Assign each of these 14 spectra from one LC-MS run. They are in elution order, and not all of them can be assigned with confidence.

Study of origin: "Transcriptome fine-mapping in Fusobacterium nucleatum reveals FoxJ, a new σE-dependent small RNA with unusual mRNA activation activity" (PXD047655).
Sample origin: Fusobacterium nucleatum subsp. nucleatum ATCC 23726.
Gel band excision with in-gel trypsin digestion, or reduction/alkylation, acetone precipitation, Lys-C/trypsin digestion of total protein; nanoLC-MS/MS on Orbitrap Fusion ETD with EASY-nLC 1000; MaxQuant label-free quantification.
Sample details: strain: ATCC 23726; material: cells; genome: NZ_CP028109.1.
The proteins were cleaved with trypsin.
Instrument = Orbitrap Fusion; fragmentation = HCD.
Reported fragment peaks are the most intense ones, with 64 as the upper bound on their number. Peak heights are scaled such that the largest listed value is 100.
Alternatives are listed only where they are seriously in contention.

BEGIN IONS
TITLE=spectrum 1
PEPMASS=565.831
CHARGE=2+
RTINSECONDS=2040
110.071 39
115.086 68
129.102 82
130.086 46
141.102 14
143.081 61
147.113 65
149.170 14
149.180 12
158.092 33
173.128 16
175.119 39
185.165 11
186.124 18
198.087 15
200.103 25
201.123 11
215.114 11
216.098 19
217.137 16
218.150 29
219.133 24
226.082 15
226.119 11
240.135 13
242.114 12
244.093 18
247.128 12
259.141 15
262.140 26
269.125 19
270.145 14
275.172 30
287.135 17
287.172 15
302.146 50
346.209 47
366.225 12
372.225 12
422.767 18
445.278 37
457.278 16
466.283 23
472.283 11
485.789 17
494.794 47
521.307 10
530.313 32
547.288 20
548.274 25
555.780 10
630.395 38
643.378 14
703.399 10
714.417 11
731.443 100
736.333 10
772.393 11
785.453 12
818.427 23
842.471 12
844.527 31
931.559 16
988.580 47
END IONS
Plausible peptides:
1. AAGSLTK[Carbamidomethyl]VAGAK - 90%
Peak assignments: 731.44 is y(7) | 129.10 is y(1)-H2O | 115.09 is a(2) | 147.11 is y(1) | 143.08 is b(2) | 494.79 is y(10)++ | 346.21 is y(4) | 988.58 is y(10) | 130.09 is y(1)-NH3 | 630.40 is y(6) | 445.28 is y(5) | 530.31 is y(11)++ | 844.53 is y(8) | 275.17 is y(3) | 218.15 is y(2) | 200.10 is b(3) | 466.28 is y(9)++ | 216.10 is int. AGS | 269.13 is b(4)-H2O | 422.77 is y(8)++ | 287.14 is b(4) | 485.79 is y(10)-H2O++ | 931.56 is y(9) | 457.28 is y(9)-H2O++ | 259.14 is a(4) | 198.09 is int. AGS-H2O | 287.17 is int. TK[Carbamidomethyl] | 366.23 is y(7)++ | 785.45 is b(8) | 201.12 is y(2)-NH3 | 714.42 is y(7)-NH3 | 521.31 is y(11)-H2O++

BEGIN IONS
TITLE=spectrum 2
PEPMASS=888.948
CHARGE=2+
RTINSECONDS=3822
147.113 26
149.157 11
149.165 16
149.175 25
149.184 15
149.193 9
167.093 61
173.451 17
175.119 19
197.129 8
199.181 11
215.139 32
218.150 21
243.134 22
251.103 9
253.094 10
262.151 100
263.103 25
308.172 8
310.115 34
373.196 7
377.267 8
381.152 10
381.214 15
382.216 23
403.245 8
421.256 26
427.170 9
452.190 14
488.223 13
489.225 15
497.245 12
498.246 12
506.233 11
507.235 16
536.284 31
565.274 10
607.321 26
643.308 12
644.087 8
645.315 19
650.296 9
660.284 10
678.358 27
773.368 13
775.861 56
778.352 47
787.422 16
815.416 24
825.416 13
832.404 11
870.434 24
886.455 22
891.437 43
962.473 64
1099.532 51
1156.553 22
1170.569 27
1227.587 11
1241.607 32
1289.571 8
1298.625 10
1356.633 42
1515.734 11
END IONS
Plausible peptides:
1. ILH[Carbamidomethyl]DAAHAIGAIC[Carbamidomethyl]DSR - 75%
Peak assignments: 262.15 is y(2) | 962.47 is y(9) | 775.86 is y(14)++ | 1099.53 is y(10) | 778.35 is y(7) | 891.44 is y(8) | 1356.63 is y(13) | 310.12 is int. H[Carbamidomethyl]D | 1241.61 is y(12) | 536.28 is b(4) | 1170.57 is y(11) | 678.36 is b(6) | 421.26 is b(3) | 607.32 is b(5) | 815.42 is b(7) | 886.46 is b(8) | 175.12 is y(1) | 787.42 is a(7) | 452.19 is int. H[Carbamidomethyl]DAA | 1515.73 is b(14) | 199.18 is a(2) | 832.40 is y(15)++ | 381.15 is int. H[Carbamidomethyl]DA | 650.30 is y(5) | 403.25 is b(3)-H2O | 308.17 is int. LH[Carbamidomethyl]

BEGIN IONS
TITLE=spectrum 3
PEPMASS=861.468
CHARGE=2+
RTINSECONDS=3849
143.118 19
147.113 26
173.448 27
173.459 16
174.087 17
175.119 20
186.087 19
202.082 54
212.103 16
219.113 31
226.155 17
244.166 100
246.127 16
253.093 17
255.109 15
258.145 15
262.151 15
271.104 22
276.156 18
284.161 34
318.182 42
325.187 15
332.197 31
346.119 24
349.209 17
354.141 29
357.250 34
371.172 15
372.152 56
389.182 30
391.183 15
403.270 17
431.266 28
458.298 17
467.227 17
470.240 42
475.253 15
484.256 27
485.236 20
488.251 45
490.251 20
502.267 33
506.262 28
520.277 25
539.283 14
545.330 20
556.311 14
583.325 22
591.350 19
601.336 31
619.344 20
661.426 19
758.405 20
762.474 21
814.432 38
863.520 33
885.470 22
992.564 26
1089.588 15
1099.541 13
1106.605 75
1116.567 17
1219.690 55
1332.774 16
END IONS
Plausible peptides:
1. NSSTLLNETTGK[Methyl]ITTK - 85%
Peak assignments: 1106.61 is y(10) | 372.15 is b(4)-H2O | 1219.69 is y(11) | 202.08 is b(2) | 357.25 is int. K[Methyl]IT | 863.52 is y(8) | 147.11 is y(1) | 992.56 is y(9) | 271.10 is b(3)-H2O | 762.47 is y(7) | 485.24 is b(5)-H2O | 661.43 is y(6) | 174.09 is a(2) | 349.21 is y(3) | 458.30 is int. K[Methyl]ITT | 1332.77 is y(12) | 1089.59 is y(10)-NH3

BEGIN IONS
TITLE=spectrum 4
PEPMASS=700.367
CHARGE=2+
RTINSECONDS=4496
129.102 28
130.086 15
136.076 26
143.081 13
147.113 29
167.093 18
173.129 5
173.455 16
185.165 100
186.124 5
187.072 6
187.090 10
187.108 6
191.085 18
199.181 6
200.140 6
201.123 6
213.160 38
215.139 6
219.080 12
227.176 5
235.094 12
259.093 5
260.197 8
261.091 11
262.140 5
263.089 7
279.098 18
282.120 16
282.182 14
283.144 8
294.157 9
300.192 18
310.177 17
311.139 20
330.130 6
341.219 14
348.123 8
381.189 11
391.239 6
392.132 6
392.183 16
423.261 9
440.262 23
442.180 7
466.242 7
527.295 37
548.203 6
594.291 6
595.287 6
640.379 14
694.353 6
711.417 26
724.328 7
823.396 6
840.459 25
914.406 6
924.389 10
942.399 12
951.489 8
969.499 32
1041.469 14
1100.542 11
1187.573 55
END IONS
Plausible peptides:
1. IVSMEEAISH[Carbamidomethyl]VK - 75%
Peak assignments: 185.17 is a(2) | 1187.57 is y(10) | 213.16 is b(2) | 527.30 is y(4) | 969.50 is y(8) | 147.11 is y(1) | 129.10 is y(1)-H2O | 711.42 is y(6) | 840.46 is y(7) | 440.26 is y(3) | 300.19 is b(3) | 191.09 is int. SM-CO | 282.12 is int. SH[Carbamidomethyl] | 130.09 is y(1)-NH3 | 640.38 is y(5) | 282.18 is b(3)-H2O | 219.08 is int. SM | 381.19 is int. SH[Carbamidomethyl]V | 261.09 is int. ME | 1100.54 is y(9) | 294.16 is int. H[Carbamidomethyl]V | 951.49 is y(8)-H2O | 348.12 is int. SME | 466.24 is int. AISH[Carbamidomethyl] | 594.29 is y(10)++ | 201.12 is int. IS | 187.11 is int. VS | 330.13 is int. EEA | 259.09 is int. EE | 173.13 is int. IS-CO

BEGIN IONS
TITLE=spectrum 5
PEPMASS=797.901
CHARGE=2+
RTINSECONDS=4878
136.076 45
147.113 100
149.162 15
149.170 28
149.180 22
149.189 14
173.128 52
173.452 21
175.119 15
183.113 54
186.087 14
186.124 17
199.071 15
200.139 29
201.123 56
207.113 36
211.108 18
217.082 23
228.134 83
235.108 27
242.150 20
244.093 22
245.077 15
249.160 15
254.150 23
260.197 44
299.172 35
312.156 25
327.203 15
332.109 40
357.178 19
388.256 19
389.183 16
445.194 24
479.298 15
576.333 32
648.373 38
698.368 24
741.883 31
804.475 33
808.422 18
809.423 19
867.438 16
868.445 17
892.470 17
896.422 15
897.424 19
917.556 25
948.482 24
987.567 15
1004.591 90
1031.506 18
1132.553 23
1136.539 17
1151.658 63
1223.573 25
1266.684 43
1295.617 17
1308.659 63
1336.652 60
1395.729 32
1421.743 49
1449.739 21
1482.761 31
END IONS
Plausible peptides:
1. INAYTYGMEAFGKK at M+2 - 45%
Peak assignments: 147.11 is y(1) | 228.13 is b(2) | 136.08 is imm(Y) | 299.17 is b(3) | 200.14 is a(2) | 211.11 is b(2)-NH3 | 868.45 is y(8) isotope | 867.44 is y(8) | 479.30 is y(4)

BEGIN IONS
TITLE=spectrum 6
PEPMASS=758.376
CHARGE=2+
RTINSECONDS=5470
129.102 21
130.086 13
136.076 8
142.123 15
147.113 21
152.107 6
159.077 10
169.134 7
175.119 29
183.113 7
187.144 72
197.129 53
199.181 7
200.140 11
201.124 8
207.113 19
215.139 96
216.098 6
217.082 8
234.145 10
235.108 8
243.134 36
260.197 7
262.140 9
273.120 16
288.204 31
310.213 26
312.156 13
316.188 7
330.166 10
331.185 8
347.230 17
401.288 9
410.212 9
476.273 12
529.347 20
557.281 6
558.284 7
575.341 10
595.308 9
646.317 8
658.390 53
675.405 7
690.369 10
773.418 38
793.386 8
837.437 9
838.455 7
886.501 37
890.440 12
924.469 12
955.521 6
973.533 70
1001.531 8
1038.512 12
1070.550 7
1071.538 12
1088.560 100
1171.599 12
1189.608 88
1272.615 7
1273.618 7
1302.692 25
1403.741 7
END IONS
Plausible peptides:
1. LESFNSFDVESIK at M+1 - 99%
Peak assignments: 215.14 is a(2) | 243.13 is b(2) | 129.10 is y(1)-H2O | 147.11 is y(1) | 347.23 is y(3) | 130.09 is y(1)-NH3 | 312.16 is b(3)-H2O | 1038.51 is y(9) | 476.27 is y(4) | 924.47 is y(8) | 330.17 is b(3) | 690.37 is y(6) | 575.34 is y(5) | 837.44 is y(7) | 260.20 is y(2) | 1273.62 is y(11) isotope | 1272.62 is y(11)

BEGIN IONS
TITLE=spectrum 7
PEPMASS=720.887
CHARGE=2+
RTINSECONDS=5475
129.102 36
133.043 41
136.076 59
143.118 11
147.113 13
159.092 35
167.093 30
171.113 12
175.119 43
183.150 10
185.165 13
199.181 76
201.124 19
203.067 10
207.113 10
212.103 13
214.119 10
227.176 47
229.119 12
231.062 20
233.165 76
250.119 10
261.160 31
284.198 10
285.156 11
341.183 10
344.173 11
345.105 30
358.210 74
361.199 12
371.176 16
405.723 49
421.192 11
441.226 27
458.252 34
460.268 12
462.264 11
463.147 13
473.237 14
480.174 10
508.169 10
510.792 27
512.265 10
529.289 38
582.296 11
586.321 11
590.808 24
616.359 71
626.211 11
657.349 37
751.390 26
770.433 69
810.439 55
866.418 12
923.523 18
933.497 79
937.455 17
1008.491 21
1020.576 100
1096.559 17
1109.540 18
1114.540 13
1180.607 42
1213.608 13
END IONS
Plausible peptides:
1. FIC[Carbamidomethyl]PLH[Carbamidomethyl]GVVWR - 75%
Peak assignments: 1020.58 is y(8) | 233.17 is a(2) | 616.36 is y(5) | 810.44 is y(6) | 405.72 is y(6)++ | 175.12 is y(1) | 1180.61 is y(9) | 133.04 is imm(C(cam)) | 159.09 is imm(W) | 261.16 is b(2) | 510.79 is y(8)++ | 590.81 is y(9)++ | 923.52 is y(7) | 371.18 is int. IC[Carbamidomethyl]P | 361.20 is y(2) | 460.27 is y(3) | 462.26 is y(7)++ | 582.30 is y(9)-NH3++ | 421.19 is b(3) | 344.17 is y(2)-NH3

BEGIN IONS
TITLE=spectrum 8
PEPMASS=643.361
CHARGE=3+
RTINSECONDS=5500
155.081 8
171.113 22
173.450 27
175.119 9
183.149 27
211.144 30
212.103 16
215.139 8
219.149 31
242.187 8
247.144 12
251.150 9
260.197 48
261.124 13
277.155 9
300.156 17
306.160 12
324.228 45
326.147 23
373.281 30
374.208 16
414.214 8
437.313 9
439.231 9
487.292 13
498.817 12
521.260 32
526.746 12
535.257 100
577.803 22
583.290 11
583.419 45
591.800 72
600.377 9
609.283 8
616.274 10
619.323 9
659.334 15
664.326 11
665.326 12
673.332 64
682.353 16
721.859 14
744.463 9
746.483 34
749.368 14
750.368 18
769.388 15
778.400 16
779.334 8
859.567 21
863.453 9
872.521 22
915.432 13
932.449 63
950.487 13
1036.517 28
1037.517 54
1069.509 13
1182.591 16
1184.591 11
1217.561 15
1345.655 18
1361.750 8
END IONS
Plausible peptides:
1. KPNNLN[Deamidated]SYHLYPILLK - 80%
2. KPNN[Deamidated]LNSYHLYPILLK - 10%
3. KPN[Deamidated]NLNSYHLYPILLK - 10%
Positional isomers that this scan does not fully resolve.
Peak assignments (top candidate): 535.26 is b(9)++ | 591.80 is b(10)++ | 673.33 is b(11)++ | 932.45 is b(8) | 260.20 is y(2) | 324.23 is int. PIL | 583.42 is y(5) | 746.48 is y(6) | 211.14 is int. PI | 373.28 is y(3) | 183.15 is int. PI-CO | 326.15 is int. PNN | 859.57 is y(7) | 1345.66 is b(11) | 682.35 is b(6) | 374.21 is int. LYP | 212.10 is int. PN | 1182.59 is b(10) | 778.40 is b(13)++ | 769.39 is b(7) | 721.86 is b(12)++ | 1069.51 is b(9) | 487.29 is int. LYPI | 261.12 is int. YP | 665.33 is b(6)-NH3 | 526.75 is b(9)-NH3++ | 498.82 is y(8)++ | 583.29 is b(10)-NH3++ | 664.33 is b(11)-H2O++ | 251.15 is int. HL | 437.31 is int. PILL | 439.23 is int. PNNL | 277.16 is int. LY | 1361.75 is y(11) | 242.19 is y(2)-H2O | 414.21 is int. YHL

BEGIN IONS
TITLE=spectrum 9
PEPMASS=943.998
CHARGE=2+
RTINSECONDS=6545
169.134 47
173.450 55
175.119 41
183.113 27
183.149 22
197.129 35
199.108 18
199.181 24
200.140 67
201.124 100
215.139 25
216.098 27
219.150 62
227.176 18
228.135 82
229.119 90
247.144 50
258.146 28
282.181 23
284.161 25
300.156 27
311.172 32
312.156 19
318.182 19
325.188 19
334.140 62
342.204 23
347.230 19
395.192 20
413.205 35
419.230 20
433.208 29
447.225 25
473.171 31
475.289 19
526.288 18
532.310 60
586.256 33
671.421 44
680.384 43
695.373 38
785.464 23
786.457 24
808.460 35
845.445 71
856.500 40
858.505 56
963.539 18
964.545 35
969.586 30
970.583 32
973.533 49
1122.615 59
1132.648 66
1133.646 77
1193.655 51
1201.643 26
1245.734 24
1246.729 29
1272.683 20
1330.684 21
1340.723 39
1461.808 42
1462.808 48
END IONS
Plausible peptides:
1. VFADLFAGTGVIGSEFKK at M+1 - 90%
Peak assignments: 219.15 is a(2) | 1122.62 is y(11) | 1193.66 is y(12) | 247.14 is b(2) | 1340.72 is y(13) | 695.37 is y(6) | 808.46 is y(7) | 964.55 is y(9) | 433.21 is b(4) | 318.18 is b(3)
Probably co-isolated: DLLSQEDIDGGLVGGASLK/2 at m/z 943.99, with 229.12 is b(2) | 342.20 is b(3) | 347.23 is y(3) | 475.29 is y(5) | 532.31 is y(6) | 858.51 is y(10) | 973.53 is y(11) | 1201.64 is y(13) | 1330.68 is y(14)

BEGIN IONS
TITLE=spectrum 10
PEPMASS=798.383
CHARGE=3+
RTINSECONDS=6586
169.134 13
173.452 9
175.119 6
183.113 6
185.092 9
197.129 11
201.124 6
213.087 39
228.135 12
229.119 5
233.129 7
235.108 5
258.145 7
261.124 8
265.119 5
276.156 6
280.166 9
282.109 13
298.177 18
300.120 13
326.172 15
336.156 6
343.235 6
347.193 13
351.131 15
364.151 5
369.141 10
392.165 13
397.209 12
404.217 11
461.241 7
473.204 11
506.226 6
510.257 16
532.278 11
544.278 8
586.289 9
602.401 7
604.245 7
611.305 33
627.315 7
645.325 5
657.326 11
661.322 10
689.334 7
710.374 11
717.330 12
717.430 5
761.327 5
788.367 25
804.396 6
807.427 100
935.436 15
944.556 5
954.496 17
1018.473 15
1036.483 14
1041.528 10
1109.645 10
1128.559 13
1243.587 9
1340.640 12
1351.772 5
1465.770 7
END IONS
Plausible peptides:
1. MPYPDIAFTP[Oxidation]DSSFPVTYAEK at M+1 - 90%
Peak assignments: 807.43 is y(7) | 213.09 is int. PD | 611.31 is y(5) | 788.37 is b(7) | 298.18 is int. PVT | 954.50 is y(8) | 510.26 is y(4) | 935.44 is b(8) | 326.17 is int. PDI | 1018.47 is b(9)-H2O | 1036.48 is b(9) | 392.17 is b(3) | 347.19 is y(3) | 1128.56 is y(10) | 169.13 is int. PV-CO | 397.21 is int. PDIA | 717.33 is b(6) | 710.37 is y(6) | 404.22 is y(7)++ | 657.33 is int. PYPDIA | 473.20 is int. PYPD | 532.28 is int. PVTYA | 197.13 is int. PV | 661.32 is int. PVTYAE | 1041.53 is y(9) | 185.09 is int. PD-CO | 280.17 is int. PVT-H2O | 1243.59 is y(11) | 586.29 is int. PYPDI | 261.12 is int. PY | 544.28 is int. PDIAF | 233.13 is int. PY-CO | 461.24 is int. PVTY | 258.15 is y(2)-H2O | 689.33 is a(6) | 604.25 is b(5) | 201.12 is int. VT | 336.16 is int. TYA | 183.11 is int. VT-H2O | 276.16 is y(2) | 235.11 is int. SF | 364.15 is int. YAE | 229.12 is int. DI | 645.33 is int. PDIAFT | 265.12 is int. TY

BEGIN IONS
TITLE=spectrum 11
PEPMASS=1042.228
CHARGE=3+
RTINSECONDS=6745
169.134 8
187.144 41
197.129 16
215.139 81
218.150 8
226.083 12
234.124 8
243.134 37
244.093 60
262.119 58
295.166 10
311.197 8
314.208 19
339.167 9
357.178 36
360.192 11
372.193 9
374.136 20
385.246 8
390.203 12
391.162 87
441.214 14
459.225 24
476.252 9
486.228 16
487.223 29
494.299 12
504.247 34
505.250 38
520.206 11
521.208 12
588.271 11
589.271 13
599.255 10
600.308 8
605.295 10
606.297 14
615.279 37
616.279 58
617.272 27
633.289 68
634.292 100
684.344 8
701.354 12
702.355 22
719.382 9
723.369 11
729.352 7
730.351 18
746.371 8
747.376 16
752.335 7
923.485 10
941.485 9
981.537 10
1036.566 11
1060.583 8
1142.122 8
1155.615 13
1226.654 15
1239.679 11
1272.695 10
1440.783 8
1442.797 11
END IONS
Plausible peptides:
1. TLVATC[Carbamidomethyl]PVYLNALAGHGIHVITVNDYLAK at M+1 - 80%
2. TLVATC[Carbamidomethyl]PVYLN[Deamidated]ALAGHGIHVITVNDYLAK - 10%
Deamidation and a 13C precursor both add about 1 Da.
Peak assignments (top candidate): 215.14 is b(2) | 187.14 is a(2) | 314.21 is b(3) | 197.13 is b(2)-H2O | 494.30 is y(4) | 1442.80 is y(13) | 1239.68 is y(23)++ | 1036.57 is y(9) | 723.37 is y(6) | 923.49 is y(8) | 1272.70 is y(11) | 218.15 is y(2) | 385.25 is b(4)

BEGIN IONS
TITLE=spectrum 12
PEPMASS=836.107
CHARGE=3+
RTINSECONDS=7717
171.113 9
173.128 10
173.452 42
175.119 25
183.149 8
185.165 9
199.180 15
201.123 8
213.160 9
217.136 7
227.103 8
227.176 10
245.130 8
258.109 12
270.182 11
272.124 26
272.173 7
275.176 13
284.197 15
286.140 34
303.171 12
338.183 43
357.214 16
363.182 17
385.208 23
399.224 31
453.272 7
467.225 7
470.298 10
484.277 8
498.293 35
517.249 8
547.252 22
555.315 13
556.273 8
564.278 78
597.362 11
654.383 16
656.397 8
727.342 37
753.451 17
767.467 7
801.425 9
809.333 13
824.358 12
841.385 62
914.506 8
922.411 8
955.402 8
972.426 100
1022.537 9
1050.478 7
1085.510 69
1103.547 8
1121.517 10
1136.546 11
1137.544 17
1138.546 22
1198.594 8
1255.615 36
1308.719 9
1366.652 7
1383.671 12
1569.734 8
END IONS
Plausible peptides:
1. VDGLLVGVIAN[Deamidated]AQGLLMNYPEYR - 95%
Peak assignments: 972.43 is y(7) | 564.28 is y(4) | 1085.51 is y(8) | 841.39 is y(6) | 338.18 is y(2) | 727.34 is y(5) | 1255.62 is y(10) | 498.29 is b(5) | 286.14 is int. DGL | 399.22 is int. DGLL | 272.12 is b(3) | 175.12 is y(1) | 385.21 is b(4) | 547.25 is y(4)-NH3 | 753.45 is b(8) | 357.21 is a(4) | 654.38 is b(7) | 199.18 is int. LL-CO | 284.20 is int. GLL | 824.36 is y(6)-NH3 | 258.11 is int. AN[Deamidated]A | 1383.67 is y(11) | 270.18 is int. LVG | 597.36 is b(6) | 470.30 is a(5) | 227.18 is int. LL | 185.17 is int. LV-CO | 213.16 is int. LV | 171.11 is int. GL | 1308.72 is b(14) | 1569.73 is y(13) | 1198.59 is y(9) | 227.10 is int. PE | 955.40 is y(7)-NH3 | 245.13 is int. LM | 217.14 is int. LM-CO | 467.23 is y(3) | 1366.65 is y(11)-NH3

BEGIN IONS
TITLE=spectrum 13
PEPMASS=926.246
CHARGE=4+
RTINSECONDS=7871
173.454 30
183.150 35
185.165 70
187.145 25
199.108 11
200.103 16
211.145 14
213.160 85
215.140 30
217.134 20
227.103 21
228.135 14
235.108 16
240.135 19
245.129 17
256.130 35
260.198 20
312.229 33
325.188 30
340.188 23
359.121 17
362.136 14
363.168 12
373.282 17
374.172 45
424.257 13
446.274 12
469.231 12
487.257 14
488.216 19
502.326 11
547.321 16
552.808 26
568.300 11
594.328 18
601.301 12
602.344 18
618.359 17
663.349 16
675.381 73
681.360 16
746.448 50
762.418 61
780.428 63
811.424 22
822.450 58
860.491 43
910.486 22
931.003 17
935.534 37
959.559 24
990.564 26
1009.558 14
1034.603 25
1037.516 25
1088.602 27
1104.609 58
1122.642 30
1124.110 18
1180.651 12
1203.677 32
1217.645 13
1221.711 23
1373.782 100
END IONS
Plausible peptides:
1. TLEIHSVPINVLTPIPGTPFENNEEVNPFEILK at M+1 - 98%
Peak assignments: 780.43 is b(7) | 762.42 is b(7)-H2O | 1104.61 is b(10) | 746.45 is y(6) | 374.17 is int. PFE | 860.49 is y(7) | 256.13 is int. PGT | 1203.68 is b(11) | 325.19 is int. PIN | 215.14 is b(2) | 1088.60 is y(9) | 552.81 is b(10)++ | 990.56 is b(9) | 187.15 is y(3)++ | 1037.52 is y(18)++ | 959.56 is y(8) | 260.20 is y(2) | 488.22 is int. PFEN | 594.33 is b(5) | 602.34 is b(11)++ | 373.28 is y(3) | 681.36 is b(6) | 663.35 is b(6)-H2O | 487.26 is int. PFEI | 1217.65 is y(10) | 424.26 is int. VPIN | 502.33 is y(4)

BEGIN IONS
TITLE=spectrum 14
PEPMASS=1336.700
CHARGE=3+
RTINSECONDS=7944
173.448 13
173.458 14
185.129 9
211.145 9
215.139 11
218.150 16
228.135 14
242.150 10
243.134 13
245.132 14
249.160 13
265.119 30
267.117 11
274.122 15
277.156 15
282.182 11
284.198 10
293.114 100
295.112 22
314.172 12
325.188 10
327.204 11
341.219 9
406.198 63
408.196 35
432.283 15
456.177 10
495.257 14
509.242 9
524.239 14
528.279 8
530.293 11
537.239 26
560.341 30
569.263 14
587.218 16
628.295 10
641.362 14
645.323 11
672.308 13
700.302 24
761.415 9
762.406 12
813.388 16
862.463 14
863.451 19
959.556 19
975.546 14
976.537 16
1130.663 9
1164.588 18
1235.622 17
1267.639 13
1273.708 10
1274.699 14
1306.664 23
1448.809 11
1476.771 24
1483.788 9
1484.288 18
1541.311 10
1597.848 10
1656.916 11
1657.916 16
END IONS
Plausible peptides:
1. YEIMYIINPTVLEEGREELVNQVNALLTSN[Deamidated]GATIAK at M+1 - 45%
2. YEIMYIINPTVLEEGREELVNQVN[Deamidated]ALLTSNGATIAK at M+1 - 15%
3. YEIMYIINPTVLEEGREELVN[Deamidated]QVNALLTSNGATIAK at M+1 - 15%
4. YEIMYIIN[Deamidated]PTVLEEGREELVNQVNALLTSNGATIAK at M+1 - 5%
Peak assignments (top candidate): 293.11 is b(2) | 406.20 is b(3) | 408.20 is int. IMY | 265.12 is a(2) | 560.34 is y(6) | 537.24 is b(4) | 700.30 is b(5) | 295.11 is int. MY | 863.45 is y(9) | 1484.29 is y(28)++ | 218.15 is y(2) | 976.54 is y(10) | 813.39 is b(6) | 432.28 is y(4) | 277.16 is int. YI | 1274.70 is y(13) | 228.14 is int. IN | 245.13 is int. IM | 672.31 is a(5) | 243.13 is int. EI | 249.16 is int. YI-CO | 762.41 is y(8) | 327.20 is int. LVN | 267.12 is int. MY-CO | 215.14 is int. LT | 1597.85 is y(30)++ | 1541.31 is y(29)++ | 325.19 is int. INP | 185.13 is int. AL | 509.24 is a(4) | 341.22 is int. IIN | 528.28 is int. REEL